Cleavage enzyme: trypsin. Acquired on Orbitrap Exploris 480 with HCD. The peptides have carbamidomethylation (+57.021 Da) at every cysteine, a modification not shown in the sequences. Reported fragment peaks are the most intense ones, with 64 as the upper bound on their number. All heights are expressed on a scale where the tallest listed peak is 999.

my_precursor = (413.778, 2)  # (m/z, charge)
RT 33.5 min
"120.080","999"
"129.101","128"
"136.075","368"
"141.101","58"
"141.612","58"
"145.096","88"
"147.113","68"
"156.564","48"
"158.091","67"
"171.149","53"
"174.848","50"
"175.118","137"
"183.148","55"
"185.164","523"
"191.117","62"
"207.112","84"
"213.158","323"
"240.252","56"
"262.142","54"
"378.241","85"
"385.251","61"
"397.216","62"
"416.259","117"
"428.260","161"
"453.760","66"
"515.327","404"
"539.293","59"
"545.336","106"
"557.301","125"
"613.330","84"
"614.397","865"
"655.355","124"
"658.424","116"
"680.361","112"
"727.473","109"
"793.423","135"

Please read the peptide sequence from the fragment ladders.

The precursor is at m/z 413.778, its charge is 2+, and its neutral mass is 825.541 Da.

From the C-terminus, the y series, with water plus one proton (19.018) as its origin:
y1 175.118: +156.100 = R
y3 416.259: +241.141 = possibly L/I + Q (order not shown)
y4 515.327: +99.068 = V
y5 614.397: +99.070 = V
y6 727.473: +113.076 = L/I
What is left from the last y ion to MH+: 99.08 = V

These singly charged ions give only part of the sequence: VLVV<gap 241.141>R. L stands for leucine or isoleucine, which have the same mass.

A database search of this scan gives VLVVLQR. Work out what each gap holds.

241.141 = LQ (calculated 241.143)
Calculated mass 825.544 Da; observed 825.541 Da.

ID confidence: 98%
Ion assignments:
158.09  y1-NH3+
175.12  y1+
185.16  a2+
213.16  b2+
416.26  y3+
515.33  y4+
614.40  y5+
727.47  y6+